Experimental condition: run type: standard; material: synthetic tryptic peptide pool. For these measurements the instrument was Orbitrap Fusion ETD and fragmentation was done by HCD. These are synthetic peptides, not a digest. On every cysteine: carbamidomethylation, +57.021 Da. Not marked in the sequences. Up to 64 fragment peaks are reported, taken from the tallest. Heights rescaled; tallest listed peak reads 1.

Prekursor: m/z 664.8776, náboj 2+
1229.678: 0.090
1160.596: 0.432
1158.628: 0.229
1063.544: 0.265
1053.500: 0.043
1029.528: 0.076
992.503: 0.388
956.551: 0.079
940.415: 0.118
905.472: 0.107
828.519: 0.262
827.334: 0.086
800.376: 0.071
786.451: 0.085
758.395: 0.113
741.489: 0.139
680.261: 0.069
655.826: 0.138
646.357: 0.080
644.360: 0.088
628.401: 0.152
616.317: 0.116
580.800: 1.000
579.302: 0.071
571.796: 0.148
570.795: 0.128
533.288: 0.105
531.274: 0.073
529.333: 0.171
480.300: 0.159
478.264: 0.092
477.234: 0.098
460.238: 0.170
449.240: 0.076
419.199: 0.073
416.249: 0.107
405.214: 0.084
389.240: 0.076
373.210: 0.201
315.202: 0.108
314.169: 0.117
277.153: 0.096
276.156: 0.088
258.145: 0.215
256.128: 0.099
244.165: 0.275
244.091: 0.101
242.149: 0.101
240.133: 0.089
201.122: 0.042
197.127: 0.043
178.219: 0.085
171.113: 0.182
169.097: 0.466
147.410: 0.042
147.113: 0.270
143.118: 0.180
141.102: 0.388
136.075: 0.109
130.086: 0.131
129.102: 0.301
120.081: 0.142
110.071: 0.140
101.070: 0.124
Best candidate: VASDQSLVLTAPK
Confidence: very strong, 99%
Modified residues: none
Formula: C58H101N15O20
Mass error: +4.4 ppm
Cleavages seen: 11 of 12
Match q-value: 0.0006
Neutral mass: 1327.741 Da
Peptide ends: one end was not made by the enzyme
Stretches of unproven order: D4-Q5
Peak assignments:
* 101.07 = imm. Q
* 129.10 = y1-H2O
* 130.09 = y1-NH3
* 143.12 = a2
* 147.11 = y1
* 171.11 = b2
* 240.13 = b3-H2O
* 244.17 = y2
* 258.15 = b3
* 315.20 = y3
* 416.25 = y4
* 529.33 = y5
* 628.40 = y6
* 741.49 = y7
* 828.52 = y8
* 1158.63 = y11
* 1229.68 = y12